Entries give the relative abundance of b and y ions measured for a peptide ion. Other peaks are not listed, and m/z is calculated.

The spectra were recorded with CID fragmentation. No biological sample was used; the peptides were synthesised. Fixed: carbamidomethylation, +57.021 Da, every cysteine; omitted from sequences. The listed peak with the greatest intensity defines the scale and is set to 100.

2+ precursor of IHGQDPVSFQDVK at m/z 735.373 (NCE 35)
246.181 8 y2
251.150 25 b2
308.172 4 b3
324.659 1 b6++
361.208 3 y3
362.187 1 y6++
374.193 1 b7++
411.721 1 y7++
436.230 5 b4
460.248 2 y8++
489.267 4 y4
491.243 1 b9++
517.761 1 y9++
551.257 55 b5
555.272 1 b10++
581.791 1 y10++
610.301 1 y11++
612.786 6 b11++
636.335 8 y5
648.310 4 b6
662.320 3 b12++
678.831 50 y12++
723.367 17 y6
747.378 9 b7
822.436 2 y7
834.410 5 b8
919.488 88 y8
981.479 6 b9
1034.515 17 y9
1109.537 6 b10
1162.574 7 y10
1219.595 100 y11
1224.564 30 b11
1323.633 10 b12
1356.654 1 y12

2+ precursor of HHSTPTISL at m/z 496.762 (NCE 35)
132.102 1 y1
219.134 40 y2
232.106 1 b4++
275.125 4 b2
331.156 1 b6++
332.218 4 y3
362.157 1 b3
387.698 19 b7++
428.232 1 y8++
431.214 100 b8++
433.266 1 y4
463.205 13 b4
530.318 17 y5
560.258 2 b5
631.366 1 y6
661.305 11 b6
718.398 1 y7
774.389 70 b7
855.457 1 y8
861.421 7 b8

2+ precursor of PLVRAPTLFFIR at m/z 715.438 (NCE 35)
211.144 8 b2
288.203 5 y2
310.213 8 b3
368.229 1 b7++
424.771 12 b8++
435.271 6 y3
447.266 1 y7++
466.314 35 b4
498.305 18 b9++
537.351 12 b5
560.835 12 y9++
571.840 8 b10++
582.340 11 y4
610.369 16 y10++
628.382 3 b11++
634.404 2 b6
666.911 5 y11++
695.424 7 y5
735.451 5 b7
796.472 5 y6
848.535 28 b8
893.524 96 y7
964.561 100 y8
995.604 54 b9
1120.663 1 y9
1142.672 41 b10
1219.731 1 y10
1255.756 36 b11

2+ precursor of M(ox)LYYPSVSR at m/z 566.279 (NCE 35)
175.119 7 y1
261.127 31 b2
262.151 7 y2
273.156 3 y5++
361.219 2 y3
424.190 58 b3
436.219 2 y7++
448.251 4 y4
492.761 6 y8++
545.304 100 y5
587.253 18 b4
684.306 3 b5
708.367 67 y6
771.338 1 b6
870.407 3 b7
871.431 53 y7
957.439 5 b8
984.515 1 y8

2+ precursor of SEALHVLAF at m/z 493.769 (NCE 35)
166.086 43 y1
217.082 12 b2
237.123 38 y2
288.119 4 b3
319.169 1 b6++
350.207 3 y3
350.213 3 y6++
375.711 2 b7++
385.732 1 y7++
401.203 2 b4
411.229 22 b8++
449.276 5 y4
450.253 2 y8++
538.262 6 b5
586.335 6 y5
637.330 7 b6
699.419 5 y6
750.414 69 b7
770.456 27 y7
821.452 100 b8
899.499 1 y8

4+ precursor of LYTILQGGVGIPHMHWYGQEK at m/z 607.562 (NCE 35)
231.121 1 y4++
276.155 1 y2
277.155 5 b2
316.484 1 y7+++
360.164 1 y8+++
378.202 2 b3
404.214 1 y3
405.850 2 y9+++
438.201 6 y10+++
461.235 1 y4
474.222 2 y7++
491.286 2 b4
527.926 2 y13+++
539.957 1 b15+++
601.984 1 b16+++
608.626 1 y16+++
624.299 1 y5
656.798 23 y10++
675.345 1 b18+++
675.382 1 b13++
717.698 1 y19+++
718.031 100 b19+++
732.429 2 b6
740.903 1 b14++
761.046 1 b20+++
789.451 1 b7
791.385 3 y13++
809.432 1 b15++
810.378 1 y6
846.472 3 b8
848.407 21 y15++
902.472 1 b16++
945.540 1 b9
947.437 1 y7
968.978 4 y17++
984.003 1 b17++
1002.562 3 b10
1012.514 1 b18++
1076.044 1 y19++
1076.543 1 b19++
1078.477 1 y8
1115.646 1 b11
1215.536 1 y9
1312.589 1 y10
1349.758 1 b13